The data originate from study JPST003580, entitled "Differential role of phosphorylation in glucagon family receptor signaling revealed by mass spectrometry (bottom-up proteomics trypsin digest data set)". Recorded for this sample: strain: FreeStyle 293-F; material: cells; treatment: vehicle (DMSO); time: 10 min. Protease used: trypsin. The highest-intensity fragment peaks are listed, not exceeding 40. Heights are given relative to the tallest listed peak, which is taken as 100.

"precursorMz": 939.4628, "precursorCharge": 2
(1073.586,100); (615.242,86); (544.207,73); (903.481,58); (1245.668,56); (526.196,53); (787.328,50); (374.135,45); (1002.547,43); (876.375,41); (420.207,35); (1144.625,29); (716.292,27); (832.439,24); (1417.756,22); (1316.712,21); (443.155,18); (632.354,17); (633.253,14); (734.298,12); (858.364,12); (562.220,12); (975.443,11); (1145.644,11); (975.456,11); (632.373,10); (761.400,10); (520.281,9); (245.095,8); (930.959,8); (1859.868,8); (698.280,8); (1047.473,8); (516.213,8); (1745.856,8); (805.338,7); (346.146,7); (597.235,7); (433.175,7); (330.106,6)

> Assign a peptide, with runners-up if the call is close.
{"(+42.01)-AMESTATAAVAAELVSADK": "99%"}

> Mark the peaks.
420.207: y4, 632.354: y6, 761.400: y7, 832.439: y8, 903.481: y9, 1002.547: y10, 1073.586: y11, 1144.625: y12, 1245.668: y13, 1316.712: y14, 1417.756: y15, 245.095: b2, 374.135: b3, 562.220: b5, 633.253: b6, 734.298: b7, 805.338: b8, 876.375: b9, 975.443: b10, 443.155: b4-H2O, 544.207: b5-H2O, 615.242: b6-H2O, 716.292: b7-H2O, 787.328: b8-H2O, 858.364: b9-H2O, 346.146: a3, 930.959: precursor-NH3^2+

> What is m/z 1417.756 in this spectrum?
The m/z 1417.756 peak is y15, meaning the last 15 residues (TATAAVAAELVSADK), charge 1+.

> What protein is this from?
Nuclear autoantigenic sperm protein (NASP, P49321), residues 2 to 20.

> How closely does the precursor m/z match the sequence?
Error in ppm: +1.2 (calculated m/z 939.4617).